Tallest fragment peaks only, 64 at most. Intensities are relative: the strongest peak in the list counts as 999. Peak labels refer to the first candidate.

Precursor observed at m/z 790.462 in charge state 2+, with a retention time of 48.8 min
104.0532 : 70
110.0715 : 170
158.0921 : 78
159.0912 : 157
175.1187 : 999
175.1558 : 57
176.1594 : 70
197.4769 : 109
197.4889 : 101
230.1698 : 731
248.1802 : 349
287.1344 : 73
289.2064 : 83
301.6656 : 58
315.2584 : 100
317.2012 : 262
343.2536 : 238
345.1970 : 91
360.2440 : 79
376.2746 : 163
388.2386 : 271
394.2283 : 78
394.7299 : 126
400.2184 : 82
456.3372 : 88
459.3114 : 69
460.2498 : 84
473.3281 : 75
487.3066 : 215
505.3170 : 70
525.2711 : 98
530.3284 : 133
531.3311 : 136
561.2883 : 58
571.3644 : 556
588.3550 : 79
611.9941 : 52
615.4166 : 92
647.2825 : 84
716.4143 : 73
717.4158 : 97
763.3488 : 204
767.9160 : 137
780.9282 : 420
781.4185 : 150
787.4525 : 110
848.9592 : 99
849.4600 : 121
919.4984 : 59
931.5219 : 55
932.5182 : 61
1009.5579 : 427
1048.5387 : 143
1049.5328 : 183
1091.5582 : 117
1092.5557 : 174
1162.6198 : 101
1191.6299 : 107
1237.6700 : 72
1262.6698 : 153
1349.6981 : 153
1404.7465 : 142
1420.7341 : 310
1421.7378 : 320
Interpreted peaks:
m/z 230.1698: intact tag
m/z 571.3644: b3
m/z 1009.5579: y6
m/z 343.2536: b1
m/z 487.3066: y2-H2O
m/z 376.2746: y1
m/z 315.2584: a1
m/z 456.3372: b2
m/z 1237.6700: y8
m/z 505.3170: y2
m/z 104.0532: immonium M
Candidates:
1. (tmt)-IIDPMLYEK(tmt) [firm]
PTMs: a TMT 6/10/11-plex tag on the N-terminus and a TMT 6/10/11-plex tag on K9 | Bonds covered: 5 of 8 | Peptide ends: one end was not made by the enzyme | Order taken from the database: P4-Y7

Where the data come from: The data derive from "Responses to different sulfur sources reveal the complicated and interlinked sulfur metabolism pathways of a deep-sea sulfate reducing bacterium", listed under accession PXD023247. The sample under study is from Oceanidesulfovibrio marinus. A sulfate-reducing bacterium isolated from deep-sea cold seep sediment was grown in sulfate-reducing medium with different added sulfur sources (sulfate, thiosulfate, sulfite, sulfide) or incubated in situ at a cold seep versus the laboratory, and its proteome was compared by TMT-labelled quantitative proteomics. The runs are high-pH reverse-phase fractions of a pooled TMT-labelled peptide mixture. Protein digestion was performed with trypsin. For these measurements the instrument was Q Exactive Plus and fragmentation was done by HCD.